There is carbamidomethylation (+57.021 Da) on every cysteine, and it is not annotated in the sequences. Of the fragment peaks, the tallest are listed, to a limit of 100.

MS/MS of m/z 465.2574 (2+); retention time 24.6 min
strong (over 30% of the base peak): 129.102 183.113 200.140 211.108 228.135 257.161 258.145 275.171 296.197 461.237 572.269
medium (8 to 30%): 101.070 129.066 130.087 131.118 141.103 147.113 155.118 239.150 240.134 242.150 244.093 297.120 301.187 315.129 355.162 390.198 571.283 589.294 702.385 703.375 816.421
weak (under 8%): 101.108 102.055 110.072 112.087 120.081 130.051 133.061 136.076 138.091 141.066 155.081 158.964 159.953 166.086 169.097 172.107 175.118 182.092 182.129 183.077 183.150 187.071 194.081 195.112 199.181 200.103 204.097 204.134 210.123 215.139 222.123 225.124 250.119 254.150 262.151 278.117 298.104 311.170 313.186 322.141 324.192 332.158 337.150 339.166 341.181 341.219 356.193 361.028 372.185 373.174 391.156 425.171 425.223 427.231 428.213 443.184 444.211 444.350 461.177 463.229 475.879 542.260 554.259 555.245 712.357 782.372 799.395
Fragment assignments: 147.113 is y1 +K; 275.171 is y2 +Q; 390.198 is y3 +D; 461.237 is y4 +A; 589.294 is y5 +Q; 816.421 is y7 +NI; 228.135 is b2 +LN; 341.219 is b3 +I; 129.102 is y1-H2O; 130.087 is y1-NH3; 257.161 is y2-H2O; 258.145 is y2-NH3; 372.185 is y3-H2O; 373.174 is y3-NH3; 444.211 is y4-NH3; 571.283 is y5-H2O; 572.269 is y5-NH3; 799.395 is y7-NH3; 210.123 is b2-H2O; 211.108 is b2-NH3; 324.192 is b3-NH3; 200.140 is a2; 172.107 is internal QA-CO; 187.071 is internal AD; 200.103 is internal QA; 242.150 is internal IQ; 244.093 is internal DQ; 313.186 is internal IQA; 315.129 is internal QAD; 356.193 is internal NIQ; 427.231 is internal NIQA; 428.213 is internal IQAD; 101.070 is imm Q; 101.108 is imm K
What it could be:
#1 LNIQADQK	secure
Modified residues: none; Formula: C39H68N12O14; Calculated monoisotopic mass: 928.4978 Da; Precursor error: +2.6 ppm; Cleavages seen: 7 of 7; From protein: Pyruvate, phosphate dikinase (ppdK, A0A0B7GVS2); Precursor neutral mass: 928.500 Da; Order not fixed by the main ion series: none

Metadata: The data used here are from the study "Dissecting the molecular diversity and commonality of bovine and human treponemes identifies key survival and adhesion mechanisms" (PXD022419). Sample details: material: cell pellet. The peptides result from digestion with trypsin. The spectra were recorded on Q Exactive.